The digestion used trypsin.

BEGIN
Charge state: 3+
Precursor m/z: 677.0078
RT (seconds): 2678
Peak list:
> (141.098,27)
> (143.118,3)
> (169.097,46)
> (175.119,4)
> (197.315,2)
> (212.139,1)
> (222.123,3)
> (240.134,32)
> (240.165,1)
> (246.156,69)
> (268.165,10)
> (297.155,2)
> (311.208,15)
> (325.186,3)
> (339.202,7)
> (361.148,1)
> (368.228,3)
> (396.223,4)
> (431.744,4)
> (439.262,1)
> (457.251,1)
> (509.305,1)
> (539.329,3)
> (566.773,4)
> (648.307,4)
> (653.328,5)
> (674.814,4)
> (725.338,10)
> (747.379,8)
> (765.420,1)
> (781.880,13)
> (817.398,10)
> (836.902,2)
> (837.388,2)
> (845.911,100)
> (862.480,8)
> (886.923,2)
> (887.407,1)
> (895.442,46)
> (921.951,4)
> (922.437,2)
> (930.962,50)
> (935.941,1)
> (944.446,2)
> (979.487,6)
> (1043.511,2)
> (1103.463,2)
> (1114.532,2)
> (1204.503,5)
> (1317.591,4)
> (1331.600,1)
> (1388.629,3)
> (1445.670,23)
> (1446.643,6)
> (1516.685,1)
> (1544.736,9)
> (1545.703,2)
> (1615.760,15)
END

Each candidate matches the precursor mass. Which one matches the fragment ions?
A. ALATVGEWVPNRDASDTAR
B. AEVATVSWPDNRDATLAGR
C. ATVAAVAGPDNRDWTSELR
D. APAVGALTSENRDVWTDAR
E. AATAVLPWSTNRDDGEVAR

Best fit: D
Matching b and y ions: 5 for A, 2 for B, 6 for C, 17 for D and 5 for E.

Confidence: 99%
Peak labels:
ion	m/z
b2+	169.097
y1+	175.119
a3+	212.139
b3-H2O+	222.123
b3+	240.134
y2+	246.156
internal PAV	268.165
a4+	311.208
internal PAVG	325.186
b4+	339.202
a5+	368.228
b5+	396.223
internal PAVGAL	509.305
y9++	566.773
y5+	648.307
y18+++	653.328
y11++	674.814
y12++	725.338
y6+	747.379
y13++	781.880
y14++	817.398
y15-H2O++	836.902
y15-NH3++	837.388
y15++	845.911
y16-NH3++	886.923
y16++	895.442
y17-H2O++	921.951
y17++	930.962
y18++	979.487
y9-H2O+	1114.532
y11-NH3+	1331.600
y13-H2O+	1544.736